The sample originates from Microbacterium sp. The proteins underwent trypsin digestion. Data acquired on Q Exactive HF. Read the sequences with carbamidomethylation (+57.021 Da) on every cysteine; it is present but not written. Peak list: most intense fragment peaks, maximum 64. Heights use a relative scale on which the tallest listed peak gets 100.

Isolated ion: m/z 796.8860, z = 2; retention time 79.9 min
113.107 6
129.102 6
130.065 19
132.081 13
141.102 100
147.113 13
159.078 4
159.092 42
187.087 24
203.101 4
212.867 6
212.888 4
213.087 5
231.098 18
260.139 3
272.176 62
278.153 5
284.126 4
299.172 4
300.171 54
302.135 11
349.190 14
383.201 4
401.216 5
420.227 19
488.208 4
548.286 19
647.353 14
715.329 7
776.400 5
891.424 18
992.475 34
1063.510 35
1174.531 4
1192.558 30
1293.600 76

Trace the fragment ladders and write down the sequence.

The precursor ion at m/z 796.8860 carries charge 2+, so its neutral mass is 1591.757 Da.

Starting from water plus a proton (19.018), the y series reads from the C-terminus:
y1 147.113: +128.095 = K
y2 278.153: +131.040 = M
y3 349.190: +71.037 = A
y4 420.227: +71.037 = A
y5 548.286: +128.059 = Q
y6 647.353: +99.067 = V
y7 776.400: +129.047 = E
y8 891.424: +115.024 = D
y9 992.475: +101.051 = T
y10 1063.510: +71.035 = A
y11 1192.558: +129.048 = E
y12 1293.600: +101.042 = T
Remaining mass between the last y ion and MH+: 299.16 = a gap (could be L/I + W, in either order)

Series: b; read from: N-terminus; start: a proton (1.007):
b2 300.171: +299.164 = a gap (could be L/I + W, in either order)
b3 401.216: +101.045 = T

Result: <299.164>TEATDEVQAAMK, incomplete where a mass is shown.

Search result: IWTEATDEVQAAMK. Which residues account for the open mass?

299.164: IW, 299.163 by calculation
Calculated mass 1591.755 Da; observed 1591.757 Da.

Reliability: high
Annotated peaks:
ion	m/z
y1-H2O	129.102
y1	147.113
imm W	159.092
internal TE-CO	203.101
internal TE-H2O	213.087
internal TE	231.098
a2	272.176
y2	278.153
internal TEA-H2O	284.126
internal VQA	299.172
b2	300.171
internal TEA	302.135
y3	349.190
b3	401.216
y4	420.227
y5	548.286
y6	647.353
y7	776.400
y8	891.424
y9	992.475
y10	1063.510
y11-H2O	1174.531
y11	1192.558
y12	1293.600